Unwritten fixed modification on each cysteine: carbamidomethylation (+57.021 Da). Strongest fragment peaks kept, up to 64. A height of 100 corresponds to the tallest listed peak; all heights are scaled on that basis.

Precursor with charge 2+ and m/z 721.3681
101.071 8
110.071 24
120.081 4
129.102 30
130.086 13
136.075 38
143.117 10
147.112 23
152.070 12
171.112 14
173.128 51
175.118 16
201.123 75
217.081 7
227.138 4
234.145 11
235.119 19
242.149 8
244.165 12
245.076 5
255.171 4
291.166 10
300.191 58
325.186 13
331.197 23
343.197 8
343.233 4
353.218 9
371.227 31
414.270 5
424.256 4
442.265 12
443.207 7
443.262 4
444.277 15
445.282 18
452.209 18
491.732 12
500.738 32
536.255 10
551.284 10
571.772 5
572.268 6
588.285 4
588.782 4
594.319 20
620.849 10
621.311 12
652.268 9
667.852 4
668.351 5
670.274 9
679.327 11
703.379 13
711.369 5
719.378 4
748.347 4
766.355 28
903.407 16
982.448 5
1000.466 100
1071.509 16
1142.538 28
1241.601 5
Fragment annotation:
m/z 110.07: imm. H
m/z 129.10: y1-H2O
m/z 130.09: y1-NH3
m/z 143.12: int(VA-CO)
m/z 147.11: y1
m/z 171.11: int(VA)
m/z 173.13: a2
m/z 201.12: b2
m/z 234.15: y2
m/z 235.12: int(PH)
m/z 242.15: int(VAA)
m/z 300.19: b3
m/z 331.20: y3
m/z 343.23: a4
m/z 353.22: b4-H2O
m/z 371.23: b4
m/z 414.27: a5
m/z 424.26: b5-H2O
m/z 442.27: b5
m/z 443.21: y9-H2O^2+
m/z 452.21: y9^2+
m/z 491.73: y10-H2O^2+
m/z 500.74: y10^2+
m/z 536.26: y11^2+
m/z 571.77: y12^2+
m/z 621.31: y13^2+
m/z 679.33: y7
m/z 748.35: y8-H2O
m/z 766.36: y8
m/z 903.41: y9
m/z 982.45: y10-H2O
m/z 1000.47: y10
m/z 1071.51: y11
m/z 1142.54: y12
m/z 1241.60: y13
Assignment: SLVAAPHSSSSSPSK (almost certain)
PTMs: none
Formula: C60H100N18O23
Calculated mass: 1440.7209 Da
Precursor error: +0.5 ppm
Intensity explained: 72%
Residues the ladder does not order: S1-L2

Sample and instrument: In terms of species, the sample is from Homo sapiens. The sample: run type: fraction series; strain: MHCC97H; material: cells; health: hepatocellular carcinoma; method: Q Exactive, data-dependent LC-MS/MS. Tandem mass spectra were obtained by HCD.